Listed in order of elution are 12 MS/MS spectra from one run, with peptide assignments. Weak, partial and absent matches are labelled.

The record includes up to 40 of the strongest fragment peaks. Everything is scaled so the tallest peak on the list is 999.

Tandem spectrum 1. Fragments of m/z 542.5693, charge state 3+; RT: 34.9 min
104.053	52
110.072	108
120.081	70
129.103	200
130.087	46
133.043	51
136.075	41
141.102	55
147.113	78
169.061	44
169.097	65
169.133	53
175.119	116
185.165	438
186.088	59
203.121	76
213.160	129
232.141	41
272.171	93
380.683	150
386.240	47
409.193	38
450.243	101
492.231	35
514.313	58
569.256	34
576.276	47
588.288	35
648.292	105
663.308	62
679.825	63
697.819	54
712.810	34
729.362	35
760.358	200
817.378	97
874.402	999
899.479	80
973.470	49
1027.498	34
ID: NSESAYDRDHFER, probability 0.85; something unlisted, probability 0.15
Ion assignments: 110.07 [H immonium], 120.08 [F immonium], 136.08 [Y immonium], 175.12 [y1], 569.26 [y8(2+)], 588.29 [y4], 648.29 [y10(2+)], 712.81 [y11(2+)]

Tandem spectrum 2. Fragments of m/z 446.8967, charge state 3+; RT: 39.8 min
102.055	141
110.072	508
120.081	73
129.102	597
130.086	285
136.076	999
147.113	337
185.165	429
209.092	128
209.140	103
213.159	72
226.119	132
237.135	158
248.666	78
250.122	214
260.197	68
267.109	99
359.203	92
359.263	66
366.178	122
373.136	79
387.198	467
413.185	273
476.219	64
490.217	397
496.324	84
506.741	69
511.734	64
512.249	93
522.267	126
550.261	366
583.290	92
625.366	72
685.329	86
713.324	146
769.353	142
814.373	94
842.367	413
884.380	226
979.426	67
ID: RTEYYEHVIK via the M+1 peak, probability 0.90
Ion assignments: 102.06 [E immonium], 110.07 [H immonium], 129.10 [y1-H2O], 130.09 [y1-NH3], 136.08 [Y immonium], 147.11 [y1], 185.17 [internal-VI-CO], 209.14 [internal-HV-CO], 213.16 [internal-VI], 237.14 [internal-HV], 248.67 [y4(2+)], 260.20 [y2], 267.11 [internal-EH], 359.20 [a3], 359.26 [y3], 366.18 [internal-EHV], 387.20 [b3], 490.22 [b7(2+)], 496.32 [y4], 522.27 [a4], 550.26 [b4], 625.37 [y5], 685.33 [a5], 713.32 [b5], 814.37 [a6], 842.37 [b6], 979.43 [b7]

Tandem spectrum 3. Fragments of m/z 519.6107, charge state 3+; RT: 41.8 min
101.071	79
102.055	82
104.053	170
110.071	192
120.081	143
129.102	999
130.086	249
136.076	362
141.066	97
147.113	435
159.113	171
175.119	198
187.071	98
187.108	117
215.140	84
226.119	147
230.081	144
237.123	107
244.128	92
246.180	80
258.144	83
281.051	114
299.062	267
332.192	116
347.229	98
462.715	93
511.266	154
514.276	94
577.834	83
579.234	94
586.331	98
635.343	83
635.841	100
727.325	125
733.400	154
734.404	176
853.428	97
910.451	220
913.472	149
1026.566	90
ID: ADVDKLTERPPGEK via the M+2 peak, probability 0.90
Ion assignments: 102.06 [E immonium], 129.10 [y1-H2O], 130.09 [y1-NH3], 147.11 [y1], 187.07 [b2], 258.14 [a3], 577.83 [y10(2+)], 635.34 [y11(2+)], 635.84 [y11(2+)+i], 913.47 [y8], 1026.57 [y9]

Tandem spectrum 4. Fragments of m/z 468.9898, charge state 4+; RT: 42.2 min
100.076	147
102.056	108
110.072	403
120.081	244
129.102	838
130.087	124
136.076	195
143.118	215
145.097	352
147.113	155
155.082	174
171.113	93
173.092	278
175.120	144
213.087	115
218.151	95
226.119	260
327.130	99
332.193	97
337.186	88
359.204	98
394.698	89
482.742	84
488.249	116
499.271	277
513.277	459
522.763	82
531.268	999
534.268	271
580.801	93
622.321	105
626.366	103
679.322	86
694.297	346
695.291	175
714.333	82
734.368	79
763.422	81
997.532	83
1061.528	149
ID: RLQDIHPDHEDAINAK via the M+1 peak, probability 0.99
Ion assignments: 102.06 [E immonium], 110.07 [H immonium], 129.10 [y1-H2O], 130.09 [y1-NH3], 147.11 [y1], 218.15 [y2], 332.19 [y3], 488.25 [b8(2+)], 513.28 [b4], 626.37 [b5], 714.33 [b12(2+)], 763.42 [b6]

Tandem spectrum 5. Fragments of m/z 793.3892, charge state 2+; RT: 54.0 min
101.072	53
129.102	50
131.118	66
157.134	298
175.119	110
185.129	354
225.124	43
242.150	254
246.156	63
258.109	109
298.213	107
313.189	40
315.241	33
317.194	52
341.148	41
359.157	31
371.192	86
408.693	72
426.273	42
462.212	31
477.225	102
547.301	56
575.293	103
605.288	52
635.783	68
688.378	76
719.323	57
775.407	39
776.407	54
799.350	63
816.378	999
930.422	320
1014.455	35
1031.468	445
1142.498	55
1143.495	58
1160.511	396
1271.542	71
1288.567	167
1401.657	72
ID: AILQETNPNNC[+71.0371]AAR, probability 0.70; something unlisted, probability 0.30
Ion assignments: 101.07 [Q immonium], 157.13 [a2], 175.12 [y1], 185.13 [b2], 242.15 [internal-LQ], 246.16 [y2], 258.11 [internal-QE], 298.21 [b3], 317.19 [y3], 341.15 [internal-QET-H2O], 359.16 [internal-QET], 371.19 [internal-LQE], 408.69 [y7(2+)], 426.27 [b4], 605.29 [y5], 635.78 [y11-H2O(2+)], 719.32 [y6], 799.35 [y7-NH3], 816.38 [y7], 930.42 [y8], 1031.47 [y9], 1142.50 [y10-H2O], 1143.50 [y10-NH3], 1160.51 [y10], 1271.54 [y11-NH3], 1288.57 [y11], 1401.66 [y12]

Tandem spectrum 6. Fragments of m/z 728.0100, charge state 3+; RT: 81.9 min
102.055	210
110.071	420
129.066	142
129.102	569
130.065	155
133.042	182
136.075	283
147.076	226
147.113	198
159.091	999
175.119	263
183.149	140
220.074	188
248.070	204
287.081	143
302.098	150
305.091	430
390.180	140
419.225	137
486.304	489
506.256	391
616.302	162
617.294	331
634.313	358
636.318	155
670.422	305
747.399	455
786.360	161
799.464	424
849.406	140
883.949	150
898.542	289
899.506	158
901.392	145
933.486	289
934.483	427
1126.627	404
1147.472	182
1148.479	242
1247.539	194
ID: ADDATKESEAEVWLQSGTNK via the M+3 peak, probability 0.90
Ion assignments: 102.06 [E immonium], 129.10 [y1-H2O], 147.11 [y1], 159.09 [W immonium], 302.10 [b3], 419.23 [y4], 506.26 [y5], 616.30 [y6-H2O], 617.29 [y6-NH3], 634.31 [y6], 747.40 [y7], 933.49 [y8], 934.48 [y8+i], 1147.47 [b11], 1148.48 [b11+i]

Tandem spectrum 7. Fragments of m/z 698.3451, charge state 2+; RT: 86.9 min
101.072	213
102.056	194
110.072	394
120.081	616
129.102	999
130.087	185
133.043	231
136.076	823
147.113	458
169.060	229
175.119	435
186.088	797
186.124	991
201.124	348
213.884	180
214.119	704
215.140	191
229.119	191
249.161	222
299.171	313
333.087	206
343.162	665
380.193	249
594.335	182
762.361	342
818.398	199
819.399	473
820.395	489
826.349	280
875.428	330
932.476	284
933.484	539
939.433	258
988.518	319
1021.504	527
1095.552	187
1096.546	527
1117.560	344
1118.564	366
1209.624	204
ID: NVELLNDQM[+15.9949]FR via the M+1 peak, probability 0.99
Ion assignments: 101.07 [Q immonium], 102.06 [E immonium], 120.08 [F immonium], 175.12 [y1], 186.12 [a2], 214.12 [b2], 343.16 [b3], 826.35 [y6], 939.43 [y7], 988.52 [y8-CH4SO], 1117.56 [y9-CH4SO], 1118.56 [y9-CH4SO+i]

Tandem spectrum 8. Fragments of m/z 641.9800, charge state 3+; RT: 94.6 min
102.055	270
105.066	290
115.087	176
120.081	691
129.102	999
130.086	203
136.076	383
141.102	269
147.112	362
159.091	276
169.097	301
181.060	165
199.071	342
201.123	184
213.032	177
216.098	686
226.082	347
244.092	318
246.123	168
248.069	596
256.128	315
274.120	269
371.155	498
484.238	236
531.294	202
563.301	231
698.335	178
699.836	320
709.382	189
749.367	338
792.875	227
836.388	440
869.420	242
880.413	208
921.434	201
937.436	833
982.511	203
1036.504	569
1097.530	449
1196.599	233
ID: NEPASDIVDLC[+57.0215]SEAFKK via the M+1 peak, probability 0.90
Ion assignments: 102.06 [E immonium], 120.08 [F immonium], 129.10 [y1-H2O], 130.09 [y1-NH3], 147.11 [y1], 216.10 [a2], 226.08 [b2-H2O], 244.09 [b2], 256.13 [internal-PAS], 371.16 [internal-PASD], 484.24 [internal-PASDI], 709.38 [y6], 869.42 [y7], 880.41 [b16-NH3(2+)], 982.51 [y8], 1036.50 [b10-H2O], 1097.53 [y9], 1196.60 [y10]

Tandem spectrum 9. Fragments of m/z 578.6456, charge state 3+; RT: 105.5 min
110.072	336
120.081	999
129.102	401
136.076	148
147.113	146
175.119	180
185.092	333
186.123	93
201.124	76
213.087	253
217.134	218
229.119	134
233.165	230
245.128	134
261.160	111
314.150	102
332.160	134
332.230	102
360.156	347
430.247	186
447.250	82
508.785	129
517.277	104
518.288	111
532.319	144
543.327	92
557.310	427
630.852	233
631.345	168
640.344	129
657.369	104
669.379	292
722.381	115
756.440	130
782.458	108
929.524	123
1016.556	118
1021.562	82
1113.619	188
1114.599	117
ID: DPFLFPSFIHTQKR via the M+1 peak, probability 0.99
Ion assignments: 110.07 [H immonium], 120.08 [F immonium], 175.12 [y1], 185.09 [a2], 213.09 [b2], 217.13 [internal-PF-CO], 233.17 [internal-FL-CO], 245.13 [internal-PF], 261.16 [internal-FL], 332.16 [a3], 360.16 [b3], 508.79 [y8(2+)], 532.32 [y4], 557.31 [y9(2+)], 630.85 [y10(2+)], 669.38 [y5], 782.46 [y6], 929.52 [y7], 1016.56 [y8], 1113.62 [y9]

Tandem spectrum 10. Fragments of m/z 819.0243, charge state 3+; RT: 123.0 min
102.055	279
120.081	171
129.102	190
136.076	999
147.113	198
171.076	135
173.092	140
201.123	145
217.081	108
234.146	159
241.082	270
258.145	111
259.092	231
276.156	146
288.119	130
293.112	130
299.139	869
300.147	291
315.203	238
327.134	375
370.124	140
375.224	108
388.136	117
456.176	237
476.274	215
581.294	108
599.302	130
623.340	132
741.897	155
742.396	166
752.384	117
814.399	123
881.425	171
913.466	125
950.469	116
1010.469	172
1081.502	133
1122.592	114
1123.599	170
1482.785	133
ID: TADPTIEEEEEEAEEEFTVEK via the M+1 peak, probability 0.99
Ion assignments: 102.06 [E immonium], 120.08 [F immonium], 129.10 [y1-H2O], 147.11 [y1], 173.09 [b2], 258.15 [y2-H2O], 276.16 [y2], 288.12 [b3], 370.12 [internal-EEE-H2O], 375.22 [y3], 388.14 [internal-EEE], 476.27 [y4], 581.29 [b6-H2O], 599.30 [b6], 623.34 [y5], 752.38 [y6], 881.43 [y7], 1010.47 [y8], 1081.50 [y9]

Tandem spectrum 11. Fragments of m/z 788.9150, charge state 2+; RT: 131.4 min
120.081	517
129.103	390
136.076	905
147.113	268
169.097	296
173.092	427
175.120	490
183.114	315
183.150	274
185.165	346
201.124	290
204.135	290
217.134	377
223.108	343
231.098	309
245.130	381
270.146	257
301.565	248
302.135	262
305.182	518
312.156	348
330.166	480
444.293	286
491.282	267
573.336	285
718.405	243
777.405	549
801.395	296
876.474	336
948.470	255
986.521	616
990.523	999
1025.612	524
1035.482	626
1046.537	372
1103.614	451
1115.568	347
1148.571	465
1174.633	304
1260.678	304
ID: FPATLNDVVQSVTGK via the M+1 peak, probability 0.85; something unlisted, probability 0.15
Ion assignments: 120.08 [F immonium], 129.10 [y1-H2O], 147.11 [y1], 204.14 [y2], 217.13 [a2], 245.13 [b2], 270.15 [internal-PAT], 305.18 [y3], 491.28 [y5], 718.41 [y7], 1046.54 [y10], 1260.68 [y12]

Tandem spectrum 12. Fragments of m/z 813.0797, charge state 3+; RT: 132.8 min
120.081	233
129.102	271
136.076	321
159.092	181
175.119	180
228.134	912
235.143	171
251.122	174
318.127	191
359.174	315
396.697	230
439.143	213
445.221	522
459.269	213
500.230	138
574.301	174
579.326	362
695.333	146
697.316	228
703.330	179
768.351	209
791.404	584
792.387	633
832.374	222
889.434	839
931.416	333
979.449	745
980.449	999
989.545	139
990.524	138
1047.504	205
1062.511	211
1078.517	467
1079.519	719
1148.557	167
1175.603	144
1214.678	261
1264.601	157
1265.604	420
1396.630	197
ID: FMC[+57.0215]LKPGDLILTGTPPGVGC[+57.0215]FR via the M+1 peak, probability 0.90
Ion assignments: 120.08 [F immonium], 175.12 [y1], 251.12 [a2], 396.70 [y7(2+)], 439.14 [b3], 445.22 [y8(2+)], 695.33 [y6], 792.39 [y7], 889.43 [y8], 931.42 [b8-H2O], 990.52 [y19-H2O(2+)], 1047.50 [y10], 1062.51 [b9], 1148.56 [y11], 1175.60 [b10]

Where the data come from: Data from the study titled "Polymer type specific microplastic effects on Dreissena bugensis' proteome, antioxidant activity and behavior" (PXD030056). The sample was obtained from Dreissena rostriformis bugensis. Sample details: material: digestive gland. For digestion, trypsin was used. Mass spectrometer: Q Exactive HF-X.